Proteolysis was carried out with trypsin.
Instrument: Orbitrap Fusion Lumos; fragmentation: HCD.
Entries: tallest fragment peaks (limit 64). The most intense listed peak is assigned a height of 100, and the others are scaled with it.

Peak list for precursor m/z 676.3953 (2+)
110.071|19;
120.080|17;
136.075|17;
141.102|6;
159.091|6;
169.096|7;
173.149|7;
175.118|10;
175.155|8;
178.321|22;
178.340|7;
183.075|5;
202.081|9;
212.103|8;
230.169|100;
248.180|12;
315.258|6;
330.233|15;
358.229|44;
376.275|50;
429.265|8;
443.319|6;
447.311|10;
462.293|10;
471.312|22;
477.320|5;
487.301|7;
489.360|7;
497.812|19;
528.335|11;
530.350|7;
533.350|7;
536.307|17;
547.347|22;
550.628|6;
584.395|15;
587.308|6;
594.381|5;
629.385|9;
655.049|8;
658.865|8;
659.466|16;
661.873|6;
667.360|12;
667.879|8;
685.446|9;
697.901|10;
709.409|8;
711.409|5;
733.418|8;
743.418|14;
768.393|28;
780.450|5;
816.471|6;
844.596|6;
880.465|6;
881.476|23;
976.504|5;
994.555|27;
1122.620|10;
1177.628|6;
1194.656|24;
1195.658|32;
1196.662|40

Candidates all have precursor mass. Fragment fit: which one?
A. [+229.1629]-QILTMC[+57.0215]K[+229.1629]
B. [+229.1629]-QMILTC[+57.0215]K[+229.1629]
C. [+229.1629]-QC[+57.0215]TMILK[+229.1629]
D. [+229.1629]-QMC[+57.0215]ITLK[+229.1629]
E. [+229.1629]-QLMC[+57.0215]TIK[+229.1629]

A, that is, [+229.1629]-QILTMC[+57.0215]K[+229.1629].

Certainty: very strong
Peaks accounted for: 376.275 -> y1, 536.307 -> y2, 768.393 -> y4, 881.476 -> y5, 994.555 -> y6, 358.229 -> b1, 471.312 -> b2, 584.395 -> b3, 685.446 -> b4, 976.504 -> b6, 330.233 -> a1, 443.319 -> a2, 667.879 -> p-NH3++, 230.169 -> whole tag